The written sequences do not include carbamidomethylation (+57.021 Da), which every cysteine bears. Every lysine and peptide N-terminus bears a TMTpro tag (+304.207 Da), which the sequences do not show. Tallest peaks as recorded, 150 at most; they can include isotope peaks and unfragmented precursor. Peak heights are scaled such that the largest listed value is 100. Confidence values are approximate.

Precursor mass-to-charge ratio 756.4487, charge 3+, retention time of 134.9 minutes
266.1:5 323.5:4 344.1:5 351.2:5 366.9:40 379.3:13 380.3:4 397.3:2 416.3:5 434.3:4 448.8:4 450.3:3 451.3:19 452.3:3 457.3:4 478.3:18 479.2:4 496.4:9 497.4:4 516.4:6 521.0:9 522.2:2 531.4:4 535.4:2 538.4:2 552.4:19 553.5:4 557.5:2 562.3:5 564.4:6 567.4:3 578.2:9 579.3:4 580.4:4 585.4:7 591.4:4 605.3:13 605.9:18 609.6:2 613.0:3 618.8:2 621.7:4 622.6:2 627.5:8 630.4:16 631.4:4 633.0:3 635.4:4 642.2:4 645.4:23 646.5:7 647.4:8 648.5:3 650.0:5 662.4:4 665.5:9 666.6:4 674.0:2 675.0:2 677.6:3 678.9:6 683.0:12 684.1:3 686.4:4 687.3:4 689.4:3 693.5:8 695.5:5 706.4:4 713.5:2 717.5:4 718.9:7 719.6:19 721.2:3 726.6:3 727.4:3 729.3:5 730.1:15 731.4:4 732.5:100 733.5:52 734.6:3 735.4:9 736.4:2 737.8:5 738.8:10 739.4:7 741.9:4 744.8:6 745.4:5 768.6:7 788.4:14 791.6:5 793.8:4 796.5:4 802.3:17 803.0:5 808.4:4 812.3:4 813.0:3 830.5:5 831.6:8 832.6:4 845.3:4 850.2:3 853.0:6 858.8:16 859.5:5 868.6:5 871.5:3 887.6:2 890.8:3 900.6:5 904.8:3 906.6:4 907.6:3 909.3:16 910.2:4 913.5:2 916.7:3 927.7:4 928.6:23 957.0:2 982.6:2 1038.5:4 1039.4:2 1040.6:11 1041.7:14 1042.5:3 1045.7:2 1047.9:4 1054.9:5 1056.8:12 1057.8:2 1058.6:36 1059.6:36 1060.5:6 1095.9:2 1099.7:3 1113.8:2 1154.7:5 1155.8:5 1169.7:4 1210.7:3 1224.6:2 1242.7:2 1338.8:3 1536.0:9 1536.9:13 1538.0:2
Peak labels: [(366.9, "y4++"), (434.3, "b1"), (451.3, "y1"), (452.3, "y1 13C"), (531.4, "b2"), (538.4, "y2"), (578.2, "b8++"), (605.3, "y9++"), (630.4, "b3"), (631.4, "b3 13C"), (635.4, "y3"), (727.4, "b4"), (732.5, "y4"), (733.5, "y4 13C"), (831.6, "y5"), (832.6, "y5 13C"), (909.3, "b15++ or y15-NH3++"), (1040.6, "b7-H2O"), (1058.6, "b7"), (1536.0, "b12")]
Ranked matches:
#1 EPVPMSLPPALVPPSK [99%]
PTMs: only the fixed ones | Molecular formula: C93[13C]14H177N19[15N]4O27S | Theoretical neutral mass: 2266.3256 Da | Mass error: -0.6 ppm | Matched intensity: 32% | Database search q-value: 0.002 | Organism: Homo sapiens

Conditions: The sample was sourced from Homo sapiens. Conditions of this sample: strain: HEK293T; material: cell lysate, soluble fraction after heating; treatment: thermal gradient 42-62 °C (PISA); fraction: 2. The proteins underwent trypsin digestion. MS/MS on Orbitrap Eclipse, fragmentation by CID. MS2 resolution: low (0.5 m/z tolerance).